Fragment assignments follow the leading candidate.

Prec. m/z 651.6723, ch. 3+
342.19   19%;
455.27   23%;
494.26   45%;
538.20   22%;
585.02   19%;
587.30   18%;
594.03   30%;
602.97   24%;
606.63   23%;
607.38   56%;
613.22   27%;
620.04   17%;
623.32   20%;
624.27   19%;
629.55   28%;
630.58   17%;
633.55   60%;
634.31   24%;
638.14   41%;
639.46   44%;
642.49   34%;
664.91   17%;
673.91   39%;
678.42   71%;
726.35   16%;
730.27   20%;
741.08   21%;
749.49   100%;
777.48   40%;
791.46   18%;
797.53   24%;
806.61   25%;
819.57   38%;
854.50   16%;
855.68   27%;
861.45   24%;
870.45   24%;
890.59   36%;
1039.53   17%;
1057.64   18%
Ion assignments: 494.26 is y4 | 607.38 is y5 | 678.42 is y6 | 749.49 is y7 | 806.61 is y15 2+ | 870.45 is y16 2+ | 342.19 is b3 | 455.27 is b4 | 726.35 is b7 | 1057.64 is b10 | 602.97 is b11 2+ | 638.14 is b12 2+ | 673.91 is b13 2+ | 741.08 is y14-H2O 2+ | 797.53 is y15-H2O 2+ | 861.45 is y16-H2O 2+ | 1039.53 is b10-H2O | 594.03 is b11-H2O 2+ | 629.55 is b12-H2O 2+ | 664.91 is b13-H2O 2+
Call: VNQIGTLTETFAAIEM[Oxidation]AK
ID confidence: 99%
Mods: oxidation on M16
Chemical formula: C85H141N21O29S
Error: +1.3 ppm
Intensity explained: 55%
Bonds covered: 9 of 17
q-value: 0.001
Neutral mass: 1951.995 Da

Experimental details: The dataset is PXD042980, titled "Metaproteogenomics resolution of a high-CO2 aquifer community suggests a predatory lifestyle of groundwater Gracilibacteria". Conditions of this sample: organism: groundwater microbial community; material: filtered groundwater biomass; setting: high-CO2 cold-water geyser groundwater; extract: SDS protein extract, in-gel tryptic digest. The proteins had been digested by trypsin. Mass spectrometer LTQ Orbitrap Elite, fragmentation CID. Low-resolution MS/MS; allow 0.5 m/z on fragment masses.